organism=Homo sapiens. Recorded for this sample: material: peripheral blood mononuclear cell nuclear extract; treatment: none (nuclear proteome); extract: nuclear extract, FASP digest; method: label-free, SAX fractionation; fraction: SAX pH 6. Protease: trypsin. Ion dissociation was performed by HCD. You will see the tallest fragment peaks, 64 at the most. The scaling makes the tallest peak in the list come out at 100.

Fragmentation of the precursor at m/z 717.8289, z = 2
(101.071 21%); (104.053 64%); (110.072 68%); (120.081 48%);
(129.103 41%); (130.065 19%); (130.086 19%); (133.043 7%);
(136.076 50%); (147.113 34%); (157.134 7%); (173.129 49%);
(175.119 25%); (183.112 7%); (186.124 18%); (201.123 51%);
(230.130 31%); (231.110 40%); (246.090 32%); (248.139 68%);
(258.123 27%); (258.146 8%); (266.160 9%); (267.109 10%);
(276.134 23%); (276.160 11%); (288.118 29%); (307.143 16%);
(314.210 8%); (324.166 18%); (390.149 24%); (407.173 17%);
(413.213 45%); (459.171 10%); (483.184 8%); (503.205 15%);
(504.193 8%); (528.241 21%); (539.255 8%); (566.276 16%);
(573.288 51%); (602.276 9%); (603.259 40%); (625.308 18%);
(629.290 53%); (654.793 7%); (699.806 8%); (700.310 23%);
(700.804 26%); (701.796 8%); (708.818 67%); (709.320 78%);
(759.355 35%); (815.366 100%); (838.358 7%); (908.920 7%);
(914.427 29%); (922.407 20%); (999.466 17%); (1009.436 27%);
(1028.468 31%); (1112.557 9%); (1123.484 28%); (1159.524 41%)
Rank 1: QFMNVWTDHEK, near certain
PTMs: none
Calculated monoisotopic mass: 1433.6398 Da
Precursor error: +2.4 ppm
Bonds covered: 9 of 10
Measured neutral mass: 1433.643 Da
What each peak is: y1 at 147.113, y2 at 276.160, y3 at 413.213, y4 at 528.241, y5 at 629.290, y6 at 815.366, y7 at 914.427, y8 at 1028.468, y9 at 1159.524, b2 at 276.134, b3 at 407.173, y1-18 at 129.103, y1-17 at 130.086, y2-18 at 258.146, b2-18 at 258.123, b3-17 at 390.149, b4-18 at 503.205, b4-17 at 504.193, b5-18 at 602.276, b5-17 at 603.259, a1 at 101.071, a2 at 248.139, prec-18^2 at 708.818, prec-17^2 at 709.320, internal MN at 246.090, internal HE at 267.109, internal TDHE at 483.184, imm(M) at 104.053, imm(H) at 110.072, imm(F) at 120.081